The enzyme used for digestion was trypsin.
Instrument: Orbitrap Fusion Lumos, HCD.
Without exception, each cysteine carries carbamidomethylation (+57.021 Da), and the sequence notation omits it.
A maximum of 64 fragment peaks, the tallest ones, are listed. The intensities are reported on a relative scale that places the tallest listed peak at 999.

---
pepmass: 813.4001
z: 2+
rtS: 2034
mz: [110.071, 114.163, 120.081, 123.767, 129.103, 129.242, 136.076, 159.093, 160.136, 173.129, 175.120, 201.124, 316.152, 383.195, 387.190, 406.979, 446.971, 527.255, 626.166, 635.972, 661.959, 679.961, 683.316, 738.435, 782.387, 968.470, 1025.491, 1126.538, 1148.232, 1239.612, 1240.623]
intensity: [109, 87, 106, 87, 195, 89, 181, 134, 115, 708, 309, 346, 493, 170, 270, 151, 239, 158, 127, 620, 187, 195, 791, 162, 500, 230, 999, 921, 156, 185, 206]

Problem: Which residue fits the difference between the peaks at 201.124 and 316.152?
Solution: Gap of 115.028 observed, consistent with residue mass 115.027 for aspartate (D).

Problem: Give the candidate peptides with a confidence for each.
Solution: TVDALTGWVGSSNYR [near certain, 99%]

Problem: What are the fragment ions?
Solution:
- 136.076: imm(Y)
- 159.093: imm(W)
- 173.129: a2+
- 175.120: y1+
- 201.124: b2+
- 316.152: b3+
- 387.190: b4+
- 683.316: y6+
- 782.387: y7+
- 968.470: y8+
- 1025.491: y9+
- 1126.538: y10+
- 1239.612: y11+
- 1240.623: y11+ M+1